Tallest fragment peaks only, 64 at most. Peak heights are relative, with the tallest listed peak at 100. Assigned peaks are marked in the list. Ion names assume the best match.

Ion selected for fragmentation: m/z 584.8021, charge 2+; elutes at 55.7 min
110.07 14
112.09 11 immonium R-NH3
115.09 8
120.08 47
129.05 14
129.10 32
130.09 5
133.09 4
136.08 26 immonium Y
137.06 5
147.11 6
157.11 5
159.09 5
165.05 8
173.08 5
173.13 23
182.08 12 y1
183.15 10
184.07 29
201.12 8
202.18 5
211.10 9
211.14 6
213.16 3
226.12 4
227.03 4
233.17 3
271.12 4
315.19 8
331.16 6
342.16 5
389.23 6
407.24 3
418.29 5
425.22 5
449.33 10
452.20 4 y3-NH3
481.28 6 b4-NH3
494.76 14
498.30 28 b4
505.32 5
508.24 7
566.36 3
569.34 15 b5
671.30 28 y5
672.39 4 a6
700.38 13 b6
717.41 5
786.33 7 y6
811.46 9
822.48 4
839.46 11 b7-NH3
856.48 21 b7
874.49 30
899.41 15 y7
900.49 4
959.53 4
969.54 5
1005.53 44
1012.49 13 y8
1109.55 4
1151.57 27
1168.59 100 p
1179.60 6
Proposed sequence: RLLDAMRMY
P(correct): 0.99
Calculated monoisotopic mass: 1167.5893 Da
Backbone bonds with an ion: 8 of 8
Precursor neutral mass: 1167.590 Da
Residues the ladder does not order: none

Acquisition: organism=Homo sapiens. The sample: material: lung tumor tissue; clinical group: non-small cell lung carcinoma; extract: MHC class I immunoprecipitation (W6/32), eluted peptides. Measurement was carried out with no protease digestion. Acquired on orbitrap.